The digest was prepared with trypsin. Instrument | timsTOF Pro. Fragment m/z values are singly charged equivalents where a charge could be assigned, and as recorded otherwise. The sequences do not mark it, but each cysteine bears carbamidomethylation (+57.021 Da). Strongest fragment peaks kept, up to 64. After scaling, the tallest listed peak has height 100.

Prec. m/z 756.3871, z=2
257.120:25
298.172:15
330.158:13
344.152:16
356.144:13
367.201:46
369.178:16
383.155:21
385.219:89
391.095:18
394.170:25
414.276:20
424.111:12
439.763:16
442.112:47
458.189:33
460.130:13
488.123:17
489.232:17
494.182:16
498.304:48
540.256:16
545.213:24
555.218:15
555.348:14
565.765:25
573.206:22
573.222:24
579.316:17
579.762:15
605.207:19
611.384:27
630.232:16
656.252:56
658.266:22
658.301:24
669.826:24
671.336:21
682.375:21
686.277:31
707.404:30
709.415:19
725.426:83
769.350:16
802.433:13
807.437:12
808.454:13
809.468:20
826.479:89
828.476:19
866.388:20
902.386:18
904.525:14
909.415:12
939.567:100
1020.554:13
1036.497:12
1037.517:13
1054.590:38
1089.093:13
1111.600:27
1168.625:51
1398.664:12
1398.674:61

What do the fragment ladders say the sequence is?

Converting the precursor at m/z 756.3871 (2+) to neutral mass gives 1510.760 Da.

From the C-terminus, the y series, with water plus one proton (19.018) as its origin:
y(n) 385.219: +366.201 = a gap, left open
y(n) 498.304: +113.085 = L/I
y(n) 611.384: +113.080 = L/I
y(n) 725.426: +114.042 = N
y(n) 826.479: +101.053 = T
y(n) 939.567: +113.088 = L/I
y(n) 1054.590: +115.023 = D
y(n) 1111.600: +57.010 = G
y(n) 1168.625: +57.025 = G
y(n) 1398.674: +230.049 = a gap consistent with D + D
Delta mass, final y ion to intact peptide (MH+): 113.09 = L/I

b series read N-terminus first; origin at a proton (1.007):
b(n) 458.189: +457.182 = a gap, left open
b(n) 573.222: +115.033 = D

Together the steps give L<gap 230.049>GGDLTNLL<gap 366.201>, with each open stretch written as its mass. L = Leu or Ile.

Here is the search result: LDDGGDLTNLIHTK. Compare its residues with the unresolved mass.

230.049: DD, 230.054 by calculation
366.201: HTK, 366.202 by calculation
Calculated mass 1510.763 Da; observed 1510.760 Da.

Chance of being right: 0.99
Ion assignments: 383.155 = b4-H2O; 385.219 = y3; 458.189 = b5; 498.304 = y4; 573.222 = b6; 611.384 = y5; 725.426 = y6; 769.350 = b8-H2O; 808.454 = y7-H2O; 809.468 = y7-NH3; 826.479 = y7; 939.567 = y8; 1054.590 = y9; 1111.600 = y10; 1168.625 = y11; 1398.674 = y13